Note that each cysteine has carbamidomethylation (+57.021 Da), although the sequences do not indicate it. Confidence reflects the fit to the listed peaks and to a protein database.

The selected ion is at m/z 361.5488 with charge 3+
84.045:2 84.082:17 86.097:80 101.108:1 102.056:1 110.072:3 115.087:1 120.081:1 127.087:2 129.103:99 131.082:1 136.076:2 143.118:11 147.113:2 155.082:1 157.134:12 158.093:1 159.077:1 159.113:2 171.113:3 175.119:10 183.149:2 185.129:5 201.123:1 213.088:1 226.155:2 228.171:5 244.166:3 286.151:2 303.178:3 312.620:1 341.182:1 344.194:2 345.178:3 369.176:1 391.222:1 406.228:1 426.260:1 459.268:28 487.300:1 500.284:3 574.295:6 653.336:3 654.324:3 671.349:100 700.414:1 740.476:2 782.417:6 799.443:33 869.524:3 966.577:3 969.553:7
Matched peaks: 175.12 (y1) | 303.18 (y2) | 459.27 (y4) | 574.30 (y5) | 671.35 (y6) | 799.44 (y7) | 969.55 (y9) | 185.13 (b2) | 158.09 (y1-NH3) | 286.15 (y2-NH3) | 653.34 (y6-H2O) | 654.32 (y6-NH3) | 782.42 (y7-NH3) | 391.22 (y7-H2O++) | 157.13 (a2) | 143.12 (int AV-CO) | 171.11 (int AV) | 213.09 (int PD) | 226.16 (int KP) | 228.17 (int VK) | 341.18 (int KPD) | 369.18 (int PDGV) | 84.05 (immonium Q-NH3) | 84.08 (immonium K-NH3) | 86.10 (immonium L/I) | 101.11 (immonium K)
Best candidate: IAVKPDGVQR (high)
Chemical formula: C47H83N15O14
Theoretical neutral mass: 1081.6244 Da
Error: +0.2 ppm
Intensity explained: 70%
Backbone bonds with an ion: 8 of 9
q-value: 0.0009
Termini: one end was not made by the enzyme
Order not shown by the fragments: G7-V8

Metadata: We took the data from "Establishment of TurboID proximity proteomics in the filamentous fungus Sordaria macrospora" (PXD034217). Derived from Sordaria macrospora. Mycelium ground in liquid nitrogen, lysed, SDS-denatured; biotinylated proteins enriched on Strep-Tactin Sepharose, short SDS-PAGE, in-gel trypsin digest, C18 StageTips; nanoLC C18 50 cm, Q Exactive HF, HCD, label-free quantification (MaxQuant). Conditions of this sample: material: mycelium; medium: Sordaria Westergaard's medium with 50 nM biotin and 40 mg/L arginine; time: 4 days growth; treatment: biotin boost 10 µM, 30 min; extract: biotin affinity purification (Strep-Tactin). Protease used: trypsin. Tandem mass spectra were obtained on Q Exactive HF. Note that fragments of known charge are reported as if singly charged.